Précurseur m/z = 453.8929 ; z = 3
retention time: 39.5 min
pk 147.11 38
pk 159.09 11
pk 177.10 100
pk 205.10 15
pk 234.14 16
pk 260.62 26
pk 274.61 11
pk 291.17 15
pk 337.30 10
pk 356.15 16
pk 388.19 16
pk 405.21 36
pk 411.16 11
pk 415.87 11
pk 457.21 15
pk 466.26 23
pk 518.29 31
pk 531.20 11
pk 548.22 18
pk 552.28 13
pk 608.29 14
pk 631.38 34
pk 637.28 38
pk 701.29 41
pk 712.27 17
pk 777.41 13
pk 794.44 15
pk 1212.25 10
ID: QQGDHYILNGSK - 0.99
PTMs: none | Monoisotopic mass: 1358.6579 Da | Precursor error: -0.7 ppm | Share of listed intensity explained: 52% | Bond coverage: 9 of 11 | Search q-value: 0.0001 | Taxon: Mus musculus | Order not shown by the fragments: G3-D4
Fragment ions:
* 147.11 = y1+
* 234.14 = y2+
* 274.61 = b5-H2O++
* 291.17 = y3+
* 356.15 = b6-H2O++
* 388.19 = y4-NH3+
* 405.21 = y4+
* 411.16 = b4-H2O+
* 466.26 = y8++
* 518.29 = y5+
* 548.22 = b5-H2O+
* 552.28 = y10++
* 631.38 = y6+
* 712.27 = b6-NH3+
* 777.41 = y7-NH3+
* 794.44 = y7+

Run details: Sample species: Mus musculus. The digestion used trypsin. Instrument: Orbitrap Exploris 480 (fragmentation by HCD).